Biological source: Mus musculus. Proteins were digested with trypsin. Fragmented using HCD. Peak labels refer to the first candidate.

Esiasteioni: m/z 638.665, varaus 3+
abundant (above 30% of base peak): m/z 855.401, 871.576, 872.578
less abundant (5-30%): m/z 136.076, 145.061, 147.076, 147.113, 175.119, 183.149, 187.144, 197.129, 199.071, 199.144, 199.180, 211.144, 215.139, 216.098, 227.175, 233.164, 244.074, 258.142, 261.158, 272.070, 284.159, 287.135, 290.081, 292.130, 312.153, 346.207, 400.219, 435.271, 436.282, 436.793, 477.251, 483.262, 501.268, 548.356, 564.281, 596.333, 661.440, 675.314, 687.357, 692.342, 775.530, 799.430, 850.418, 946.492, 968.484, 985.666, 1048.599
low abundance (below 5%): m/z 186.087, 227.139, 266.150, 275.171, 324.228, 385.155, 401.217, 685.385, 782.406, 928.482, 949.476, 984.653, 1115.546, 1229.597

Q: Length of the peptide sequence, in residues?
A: 18 amino acid residues.

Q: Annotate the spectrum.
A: y1 147.11 | y2 275.17 | y3 346.21 | y4 477.25 | y5 564.28 | y6 692.34 | y7 855.40 | y8 968.48 | y9 1115.55 | y10 1229.60 | b2 145.06 | b3 216.10 | b4 287.14 | b5 400.22 | b6 501.27 | b8 685.39 | b9 799.43 | b10 946.49 | y2-NH3 258.14 | y6-NH3 675.31 | b6-H2O 483.26 | b7-H2O 596.33 | b9-NH3 782.41 | b10-H2O 928.48 | imm(Y) 136.08

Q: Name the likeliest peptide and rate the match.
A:
1) SGAALTLANFIYQSMAQK [almost certain, 99%]
Further peaks fit a co-eluting peptide: EC[Carbamidomethyl]LPLIIFLR (2+, m/z 637.37): y1 175.12 | b2 290.08 | y3 435.27 | y4 548.36 | y5 661.44 | y7 871.58